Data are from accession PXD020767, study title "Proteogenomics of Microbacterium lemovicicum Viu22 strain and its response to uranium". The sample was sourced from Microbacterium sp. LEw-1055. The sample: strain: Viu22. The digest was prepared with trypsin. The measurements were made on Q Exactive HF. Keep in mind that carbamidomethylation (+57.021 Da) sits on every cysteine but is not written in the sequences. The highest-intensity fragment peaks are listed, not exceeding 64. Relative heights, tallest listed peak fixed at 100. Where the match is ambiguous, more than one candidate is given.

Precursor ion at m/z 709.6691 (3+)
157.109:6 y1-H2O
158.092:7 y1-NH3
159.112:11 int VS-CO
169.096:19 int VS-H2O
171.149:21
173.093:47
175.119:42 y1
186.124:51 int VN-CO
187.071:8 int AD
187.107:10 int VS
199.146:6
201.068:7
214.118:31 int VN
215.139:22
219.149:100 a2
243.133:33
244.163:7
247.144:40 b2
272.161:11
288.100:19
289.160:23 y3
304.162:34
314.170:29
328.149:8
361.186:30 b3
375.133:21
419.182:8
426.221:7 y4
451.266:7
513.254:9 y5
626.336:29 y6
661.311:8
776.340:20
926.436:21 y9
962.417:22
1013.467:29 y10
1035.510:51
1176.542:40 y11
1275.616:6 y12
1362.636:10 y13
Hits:
- FVNVSSMSVYSNADLSHGGR | 0.99
Chemical formula: C90H139N27O31S
Calculated mass: 2125.9851 Da
Matched intensity: 58%
Cleavages seen: 12 of 19
Stretches of unproven order: F1-V2, V4-M7, N12-D14